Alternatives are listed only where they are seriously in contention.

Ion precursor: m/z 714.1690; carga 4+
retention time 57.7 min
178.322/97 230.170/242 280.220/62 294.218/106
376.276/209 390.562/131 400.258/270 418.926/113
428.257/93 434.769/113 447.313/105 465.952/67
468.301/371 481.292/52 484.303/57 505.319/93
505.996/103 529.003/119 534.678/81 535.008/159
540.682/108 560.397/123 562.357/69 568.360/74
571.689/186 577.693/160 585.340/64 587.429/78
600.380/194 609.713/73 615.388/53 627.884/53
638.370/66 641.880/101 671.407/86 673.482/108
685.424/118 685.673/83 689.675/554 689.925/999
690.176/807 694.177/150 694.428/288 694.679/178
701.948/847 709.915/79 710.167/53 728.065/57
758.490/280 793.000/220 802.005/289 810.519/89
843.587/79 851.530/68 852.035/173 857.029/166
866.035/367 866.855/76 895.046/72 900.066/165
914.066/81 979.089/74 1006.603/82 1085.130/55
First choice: [+229.1629]-K[+229.1629]PDS[+79.9663]VSVETGK[+229.1629]DAVILAK[+229.1629] [99%]
Formula: C113[13C]16H222N25[15N]4O39P
Theoretical neutral mass: 2852.6436 Da
Mass error: +1.2 ppm
Share of listed intensity explained: 40%
Residues whose order the peaks leave open: P2-D3, S4-V5, V7-D12, A13-V14
Labelled peaks: [(230.170, "tag ion"), (294.218, "b_1++"), (376.276, "y_1"), (400.258, "b_3++"), (434.769, "b_4-H3PO4++"), (447.313, "y_2"), (484.303, "b_5-H3PO4++"), (560.397, "y_3"), (587.429, "b_1"), (641.880, "b_8-H3PO4++"), (673.482, "y_4"), (689.675, "precursor-H3PO4++++"), (689.925, "precursor-H3PO4++++ iso1"), (690.176, "precursor-H3PO4++++ iso2"), (709.915, "precursor-NH3++++"), (710.167, "precursor-NH3++++ iso1"), (843.587, "y_6"), (851.530, "y_12++"), (895.046, "y_13++"), (979.089, "y_15-H3PO4++"), (1085.130, "y_17-H3PO4++")]

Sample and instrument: Species: Mus musculus. Sample conditions: strain: C57BL/6J; material: quadriceps muscle; extract: TiO2 phosphopeptide enrichment (acetyl-lysine flow-through); sex: male; mixed groups: young, aged, aged + Corylin, pooled reference. The digestion used trypsin. Mass spectrometer: Orbitrap Fusion Lumos.